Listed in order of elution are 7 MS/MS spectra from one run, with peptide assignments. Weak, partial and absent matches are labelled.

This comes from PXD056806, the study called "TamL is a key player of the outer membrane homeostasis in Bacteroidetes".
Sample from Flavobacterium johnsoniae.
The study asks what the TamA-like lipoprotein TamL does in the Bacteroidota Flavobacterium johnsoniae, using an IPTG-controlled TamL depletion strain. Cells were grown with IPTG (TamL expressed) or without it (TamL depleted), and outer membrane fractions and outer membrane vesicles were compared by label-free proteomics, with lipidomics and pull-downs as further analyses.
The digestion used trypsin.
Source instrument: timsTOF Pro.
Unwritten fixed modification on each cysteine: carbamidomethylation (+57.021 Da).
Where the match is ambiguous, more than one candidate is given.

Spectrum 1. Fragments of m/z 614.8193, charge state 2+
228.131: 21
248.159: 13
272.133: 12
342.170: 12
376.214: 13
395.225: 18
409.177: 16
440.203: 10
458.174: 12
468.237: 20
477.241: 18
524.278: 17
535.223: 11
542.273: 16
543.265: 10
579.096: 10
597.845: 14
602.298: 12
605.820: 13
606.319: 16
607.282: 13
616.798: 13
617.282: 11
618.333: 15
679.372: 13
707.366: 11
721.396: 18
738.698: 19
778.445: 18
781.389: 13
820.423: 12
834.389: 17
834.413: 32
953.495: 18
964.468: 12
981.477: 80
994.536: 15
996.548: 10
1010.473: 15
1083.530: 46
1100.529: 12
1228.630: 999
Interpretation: YATDRVGAFTK [very likely, 90%]
Calculated monoisotopic mass: 1227.6248 Da | Cleavages seen: 5 of 10
Labelled peaks:
y2 248.159
y3 395.225
y10-H2O(2+) 524.278
parent-H2O(2+) 605.820
parent-H2O(2+) isotope 606.319
b5 607.282
y7 778.445
b8 834.413
b9-NH3 964.468
b9 981.477
y9 994.536
parent 1228.630

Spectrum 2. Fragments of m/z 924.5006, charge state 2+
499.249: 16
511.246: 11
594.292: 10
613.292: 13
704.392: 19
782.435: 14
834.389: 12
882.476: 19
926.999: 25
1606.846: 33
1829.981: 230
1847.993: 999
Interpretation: QIAEGGPVTITHQDIIR [toss-up, 60%]
Labelled peaks:
b5 499.249
y7 882.476
y15 1606.846
parent 1847.993

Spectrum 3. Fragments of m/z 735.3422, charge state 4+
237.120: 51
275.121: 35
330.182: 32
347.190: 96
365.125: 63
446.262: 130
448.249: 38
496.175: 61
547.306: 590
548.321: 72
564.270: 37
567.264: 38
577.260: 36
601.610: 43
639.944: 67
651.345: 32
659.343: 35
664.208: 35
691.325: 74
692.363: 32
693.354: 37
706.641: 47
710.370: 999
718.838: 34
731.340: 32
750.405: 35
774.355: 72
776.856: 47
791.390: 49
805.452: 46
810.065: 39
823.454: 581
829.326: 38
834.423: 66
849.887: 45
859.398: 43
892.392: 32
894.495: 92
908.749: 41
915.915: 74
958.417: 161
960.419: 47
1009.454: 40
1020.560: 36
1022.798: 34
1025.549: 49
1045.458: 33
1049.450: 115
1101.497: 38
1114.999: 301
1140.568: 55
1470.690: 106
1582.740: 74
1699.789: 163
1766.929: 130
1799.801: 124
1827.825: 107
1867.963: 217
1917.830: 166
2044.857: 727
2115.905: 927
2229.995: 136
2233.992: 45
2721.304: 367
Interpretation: GCFMANFKPNRGDYAADEALYTVEAK [very likely, 90%]
Calculated monoisotopic mass: 2937.3426 Da | Cleavages seen: 12 of 25 | Protein's organism: Flavobacterium johnsoniae
Labelled peaks:
y3 347.190
b3 365.125
y4 446.262
b4 496.175
y5 547.306
b15(3+) 577.260
y6-H2O 692.363
y6-NH3 693.354
y6 710.370
y21(3+) 791.390
y7-H2O 805.452
y7 823.454
b16-NH3(2+) 892.392
y8 894.495
b17(2+) 958.417
b19-H2O(2+) 1049.450
b20(2+) 1114.999
b18 2044.857
b19 2115.905
y24 2721.304

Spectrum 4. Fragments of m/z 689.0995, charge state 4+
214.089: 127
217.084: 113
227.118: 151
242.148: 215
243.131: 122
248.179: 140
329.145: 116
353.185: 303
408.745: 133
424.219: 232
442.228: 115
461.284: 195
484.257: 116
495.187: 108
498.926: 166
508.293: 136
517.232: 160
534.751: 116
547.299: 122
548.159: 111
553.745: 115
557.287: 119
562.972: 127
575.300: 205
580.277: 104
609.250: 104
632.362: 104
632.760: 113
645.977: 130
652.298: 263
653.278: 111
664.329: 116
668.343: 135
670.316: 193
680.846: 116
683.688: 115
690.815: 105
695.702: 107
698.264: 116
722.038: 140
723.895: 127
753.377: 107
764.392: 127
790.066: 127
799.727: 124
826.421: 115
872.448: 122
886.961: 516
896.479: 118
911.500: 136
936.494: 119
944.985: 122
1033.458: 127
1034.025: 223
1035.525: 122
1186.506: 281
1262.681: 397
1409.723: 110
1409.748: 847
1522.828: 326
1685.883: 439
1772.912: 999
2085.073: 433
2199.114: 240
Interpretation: ELQANNPDVSYLFLSADKTADKWK [very likely, 90%]
Calculated monoisotopic mass: 2752.3708 Da | Cleavages seen: 11 of 23 | Protein's organism: Flavobacterium johnsoniae
Labelled peaks:
int(LQ) 242.148
b2 243.131
b3-H2O 353.185
b4-H2O 424.219
b4 442.228
y3 461.284
y10(2+) 575.300
b6-H2O 652.298
b6-NH3 653.278
b6 670.316
y15(2+) 886.961
y16(2+) 936.494
y18-NH3(2+) 1034.025
y11 1262.681
y12 1409.748
y13 1522.828
y14 1685.883
y15 1772.912

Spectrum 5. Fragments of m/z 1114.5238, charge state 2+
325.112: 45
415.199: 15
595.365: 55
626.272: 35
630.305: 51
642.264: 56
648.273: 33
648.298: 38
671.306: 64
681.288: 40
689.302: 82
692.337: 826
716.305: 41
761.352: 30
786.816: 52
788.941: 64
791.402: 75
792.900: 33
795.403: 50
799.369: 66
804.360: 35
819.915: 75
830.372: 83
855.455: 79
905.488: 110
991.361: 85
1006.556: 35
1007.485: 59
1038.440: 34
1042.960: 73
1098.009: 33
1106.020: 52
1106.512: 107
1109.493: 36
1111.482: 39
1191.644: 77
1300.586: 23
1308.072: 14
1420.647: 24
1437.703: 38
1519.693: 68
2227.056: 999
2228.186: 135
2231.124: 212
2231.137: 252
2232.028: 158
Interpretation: TDTGSNIADYANTIVPTGDFR [very likely, 90%]
Calculated monoisotopic mass: 2227.0393 Da | Cleavages seen: 5 of 20
Labelled peaks:
b7-H2O 671.306
b7 689.302
y6 692.337
y7 791.402
b10 1038.440
parent-NH3(2+) 1106.020
parent-NH3(2+) isotope 1106.512
b11 1109.493
b14-NH3 1420.647
b15-NH3 1519.693

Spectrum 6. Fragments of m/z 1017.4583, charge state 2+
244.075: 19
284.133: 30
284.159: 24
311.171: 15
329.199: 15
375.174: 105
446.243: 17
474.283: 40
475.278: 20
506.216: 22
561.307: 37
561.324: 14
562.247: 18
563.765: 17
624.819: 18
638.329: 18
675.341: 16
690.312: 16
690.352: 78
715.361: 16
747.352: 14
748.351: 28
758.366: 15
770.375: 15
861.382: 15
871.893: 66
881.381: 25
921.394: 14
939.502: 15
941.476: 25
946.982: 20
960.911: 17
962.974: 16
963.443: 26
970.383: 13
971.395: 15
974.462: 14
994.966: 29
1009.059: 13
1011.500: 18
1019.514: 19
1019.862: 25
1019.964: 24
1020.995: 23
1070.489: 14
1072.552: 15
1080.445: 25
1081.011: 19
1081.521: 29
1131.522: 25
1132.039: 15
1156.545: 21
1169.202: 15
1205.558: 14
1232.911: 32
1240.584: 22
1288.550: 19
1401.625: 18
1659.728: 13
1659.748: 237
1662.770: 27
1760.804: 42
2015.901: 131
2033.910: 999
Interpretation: ICTPFQMSDTYESWLR [near certain, 99%]
Calculated monoisotopic mass: 2032.9023 Da | Cleavages seen: 9 of 15
Labelled peaks:
b3 375.174
y3 474.283
y4 561.307
y5 690.352
b6 747.352
y14-H2O(2+) 871.893
y15(2+) 960.911
b9 1080.445
y9 1156.545
y13 1659.748
y14 1760.804
parent 2033.910

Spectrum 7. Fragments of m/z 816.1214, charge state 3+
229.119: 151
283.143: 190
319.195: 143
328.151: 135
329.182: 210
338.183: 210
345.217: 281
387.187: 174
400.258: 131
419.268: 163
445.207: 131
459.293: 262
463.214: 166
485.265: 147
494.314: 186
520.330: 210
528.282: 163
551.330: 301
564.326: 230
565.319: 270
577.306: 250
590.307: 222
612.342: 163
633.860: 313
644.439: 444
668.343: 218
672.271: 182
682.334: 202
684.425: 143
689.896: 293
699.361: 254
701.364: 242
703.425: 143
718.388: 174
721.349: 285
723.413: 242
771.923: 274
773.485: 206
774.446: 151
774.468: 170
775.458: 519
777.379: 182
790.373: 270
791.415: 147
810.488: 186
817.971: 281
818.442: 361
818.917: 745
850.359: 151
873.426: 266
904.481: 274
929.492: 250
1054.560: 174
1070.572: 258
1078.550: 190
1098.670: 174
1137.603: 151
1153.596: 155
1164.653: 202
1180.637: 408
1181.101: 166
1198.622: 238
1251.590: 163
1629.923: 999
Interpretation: LSQIQELGANVIYLMPIYPVGK [very likely, 90%]
Calculated monoisotopic mass: 2445.3342 Da | Cleavages seen: 6 of 21 | Protein's organism: Flavobacterium johnsoniae
Labelled peaks:
b3 329.182
y4 400.258
b6-NH3 682.334
b6 699.361
y8 904.481
b10 1054.560
y10 1180.637